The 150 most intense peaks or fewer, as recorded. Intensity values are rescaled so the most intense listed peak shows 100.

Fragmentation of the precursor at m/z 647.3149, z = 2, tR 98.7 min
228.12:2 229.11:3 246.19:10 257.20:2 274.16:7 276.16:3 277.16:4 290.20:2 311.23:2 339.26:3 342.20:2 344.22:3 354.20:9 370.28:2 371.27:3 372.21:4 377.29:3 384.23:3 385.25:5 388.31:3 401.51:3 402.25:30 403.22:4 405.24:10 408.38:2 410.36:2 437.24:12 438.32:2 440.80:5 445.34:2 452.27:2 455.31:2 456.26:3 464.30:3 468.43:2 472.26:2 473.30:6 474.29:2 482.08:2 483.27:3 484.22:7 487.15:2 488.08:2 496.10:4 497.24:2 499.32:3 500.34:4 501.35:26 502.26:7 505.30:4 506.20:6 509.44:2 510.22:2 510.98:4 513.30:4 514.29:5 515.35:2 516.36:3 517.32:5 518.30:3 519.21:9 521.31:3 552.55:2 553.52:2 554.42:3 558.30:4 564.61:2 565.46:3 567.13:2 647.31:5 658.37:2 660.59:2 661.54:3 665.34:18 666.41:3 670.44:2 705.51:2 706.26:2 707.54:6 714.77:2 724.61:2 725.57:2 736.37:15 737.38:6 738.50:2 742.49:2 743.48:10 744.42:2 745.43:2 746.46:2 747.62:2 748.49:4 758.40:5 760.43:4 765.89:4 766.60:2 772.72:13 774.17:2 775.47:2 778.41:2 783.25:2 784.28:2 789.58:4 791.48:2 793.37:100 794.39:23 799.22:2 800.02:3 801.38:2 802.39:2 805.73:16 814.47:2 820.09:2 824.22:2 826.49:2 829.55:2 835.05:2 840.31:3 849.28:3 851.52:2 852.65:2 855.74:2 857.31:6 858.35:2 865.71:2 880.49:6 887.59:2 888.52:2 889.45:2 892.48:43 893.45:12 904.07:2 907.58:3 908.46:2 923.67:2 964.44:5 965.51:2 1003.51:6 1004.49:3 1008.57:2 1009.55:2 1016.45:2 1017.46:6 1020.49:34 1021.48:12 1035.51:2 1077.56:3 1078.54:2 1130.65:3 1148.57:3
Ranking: {"C[+57.0215]LQVGAEVFDR": "confident"}
PTMs: carbamidomethylation on C1 | Molecular formula: C55H88N16O18S | Theoretical neutral mass: 1292.6183 Da | Error: -2.4 ppm | Intensity explained: 53% | Bond coverage: 8 of 10 | From protein: Zn-dependent protease (B9G79_14950, A0A1Z3NBC1) | Measured neutral mass: 1292.615 Da | Order not fixed by the main ion series: C1-L2, D10-R11
Peak assignments: 793.37 (y7); 892.48 (y8); 1020.49 (y9); 402.25 (b3); 501.35 (b4); 794.39 (y7 isotope); 665.34 (y5); 736.37 (y6); 1021.48 (y9 isotope); 893.45 (y8 isotope); 437.24 (y3); 246.19 (a2); 519.21 (y4-NH3); 502.26 (b4 isotope); 274.16 (b2); 484.22 (b4-NH3); 737.38 (y6 isotope); 1003.51 (y9-NH3); 473.30 (a4); 758.40 (b7); 385.25 (b3-NH3); 558.30 (b5); 403.22 (b3 isotope); 483.27 (b4-H2O); 666.41 (y5 isotope); 384.23 (b3-H2O); 290.20 (y2); 438.32 (y3 isotope)

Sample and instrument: The sample: organism: Bdellovibrio bacteriovorus; material: cells; extract: sucrose gradient top fraction (soluble cytosolic proteins); method: LTQ Orbitrap Velos, CID, 120 min stepped gradient. The proteins underwent trypsin digestion. The fragmentation method was CID. Fragment masses are of low resolution, good to about 0.5 m/z.